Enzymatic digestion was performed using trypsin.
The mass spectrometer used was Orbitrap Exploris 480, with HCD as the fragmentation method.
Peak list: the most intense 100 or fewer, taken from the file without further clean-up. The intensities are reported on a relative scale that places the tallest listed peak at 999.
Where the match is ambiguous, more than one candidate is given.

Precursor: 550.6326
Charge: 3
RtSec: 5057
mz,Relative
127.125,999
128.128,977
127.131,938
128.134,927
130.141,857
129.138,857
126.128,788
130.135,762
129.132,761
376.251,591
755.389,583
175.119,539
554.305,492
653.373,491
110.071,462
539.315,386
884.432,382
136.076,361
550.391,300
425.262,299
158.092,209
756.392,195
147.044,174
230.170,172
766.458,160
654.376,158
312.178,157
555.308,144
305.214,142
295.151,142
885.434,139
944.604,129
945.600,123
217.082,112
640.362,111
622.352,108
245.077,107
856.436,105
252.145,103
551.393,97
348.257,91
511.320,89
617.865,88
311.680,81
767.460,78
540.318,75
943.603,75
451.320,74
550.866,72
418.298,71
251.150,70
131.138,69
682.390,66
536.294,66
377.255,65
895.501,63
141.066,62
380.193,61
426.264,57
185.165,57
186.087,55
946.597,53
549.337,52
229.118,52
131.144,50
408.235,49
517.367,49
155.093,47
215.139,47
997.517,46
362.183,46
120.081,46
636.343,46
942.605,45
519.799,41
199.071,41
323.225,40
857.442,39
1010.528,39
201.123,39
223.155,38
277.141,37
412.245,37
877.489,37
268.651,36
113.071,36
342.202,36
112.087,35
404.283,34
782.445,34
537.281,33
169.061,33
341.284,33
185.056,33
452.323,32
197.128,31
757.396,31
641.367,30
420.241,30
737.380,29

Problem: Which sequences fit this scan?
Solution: [TMTpro]-AYTDELVELHR
Reliability: confident, 99%

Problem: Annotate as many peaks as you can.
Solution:
110.071	imm(H)
112.087	imm(R-NH3)
126.128	reporter ion
127.125	reporter ion
127.131	reporter ion
128.128	reporter ion
128.134	reporter ion
129.132	reporter ion
129.138	reporter ion
130.135	reporter ion
130.141	reporter ion
131.138	reporter ion
131.144	reporter ion
136.076	imm(Y)
158.092	y1-NH3
175.119	y1
199.071	TD-H2O internal
201.123	VE-CO internal
217.082	TD internal
223.155	LH-CO internal
229.118	VE internal
245.077	DE internal
251.150	LH internal
268.651	y4-H2O^2+
295.151	y2-NH3
305.214	tag ion
312.178	y2
342.202	ELV internal
348.257	a1
362.183	ELH-H2O internal
376.251	b1
377.255	b1 13C
380.193	ELH internal
408.235	y3-NH3
425.262	y3
426.264	y3 13C
511.320	a2
536.294	y4-H2O
537.281	y4-NH3
539.315	b2
540.318	b2 13C
554.305	y4
555.308	y4 13C
622.352	b3-H2O
636.343	y5-NH3
640.362	b3
641.367	b3 13C
653.373	y5
654.376	y5 13C
737.380	b4-H2O
755.389	b4
756.392	b4 13C
757.396	b4 13C2
766.458	y6
767.460	y6 13C
856.436	a5
857.442	a5 13C
877.489	y7-H2O
884.432	b5
885.434	b5 13C
895.501	y7
997.517	b6
1010.528	y8

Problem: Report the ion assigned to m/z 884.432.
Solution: What appears at m/z 884.432 is b5, namely the first 5 residues (AYTDE), charge 1+.

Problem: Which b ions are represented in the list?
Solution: b1, b2, b3, b4, b5 and b6.